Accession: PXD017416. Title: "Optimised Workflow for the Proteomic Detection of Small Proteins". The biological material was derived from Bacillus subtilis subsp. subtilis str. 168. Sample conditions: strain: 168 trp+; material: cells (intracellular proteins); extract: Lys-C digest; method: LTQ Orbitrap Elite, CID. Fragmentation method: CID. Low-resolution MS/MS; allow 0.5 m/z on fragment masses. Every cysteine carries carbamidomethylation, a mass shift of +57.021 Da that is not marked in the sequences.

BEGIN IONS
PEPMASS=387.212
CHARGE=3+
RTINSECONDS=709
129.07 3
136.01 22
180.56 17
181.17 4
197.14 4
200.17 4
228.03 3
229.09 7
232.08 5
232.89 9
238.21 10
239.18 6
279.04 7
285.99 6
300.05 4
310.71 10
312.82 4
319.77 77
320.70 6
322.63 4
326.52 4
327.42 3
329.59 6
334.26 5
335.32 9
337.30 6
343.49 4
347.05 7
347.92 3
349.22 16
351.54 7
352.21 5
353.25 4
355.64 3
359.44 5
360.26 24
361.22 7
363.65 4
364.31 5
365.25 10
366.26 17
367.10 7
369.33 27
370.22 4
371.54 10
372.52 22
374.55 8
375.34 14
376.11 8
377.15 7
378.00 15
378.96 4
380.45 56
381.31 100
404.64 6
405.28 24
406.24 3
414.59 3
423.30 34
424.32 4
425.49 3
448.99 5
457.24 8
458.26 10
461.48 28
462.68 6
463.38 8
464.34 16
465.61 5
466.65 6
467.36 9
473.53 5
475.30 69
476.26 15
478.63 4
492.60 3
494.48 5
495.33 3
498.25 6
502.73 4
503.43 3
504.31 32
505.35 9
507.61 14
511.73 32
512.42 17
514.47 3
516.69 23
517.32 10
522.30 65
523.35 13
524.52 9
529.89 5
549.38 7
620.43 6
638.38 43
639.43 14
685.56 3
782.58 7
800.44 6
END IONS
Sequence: HTIAVYDGRK (very strong, 99%)
Mods: none | Elemental formula: C51H82N16O15 | Calculated monoisotopic mass: 1158.6146 Da | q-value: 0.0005 | Protein: Small ribosomal subunit protein uS19 (rpsS, P21476) | Position in protein: 47-56 | Taxon: Bacillus subtilis | Measured neutral mass: 1158.614 Da | Specificity: one end was not made by the enzyme | Order not shown by the fragments: G8-R9
Assignments:
381.31 → prec-H2O 3+
319.77 → y5 2+
475.30 → y4
522.30 → b5
638.38 → y5
423.30 → b4
511.73 → y9 2+
504.31 → b5-H2O
461.48 → y8 2+
369.33 → y6 2+
360.26 → y3
136.01 → imm. Y
476.26 → y4 iso1
507.61 → b9 2+
639.43 → y5 iso1
523.35 → b5 iso1
238.21 → y4 2+
458.26 → y4-NH3
310.71 → y5-H2O 2+
505.35 → b5-H2O iso1
457.24 → y4-H2O
361.22 → y3 iso1
800.44 → b7
352.21 → b3
424.32 → b4 iso1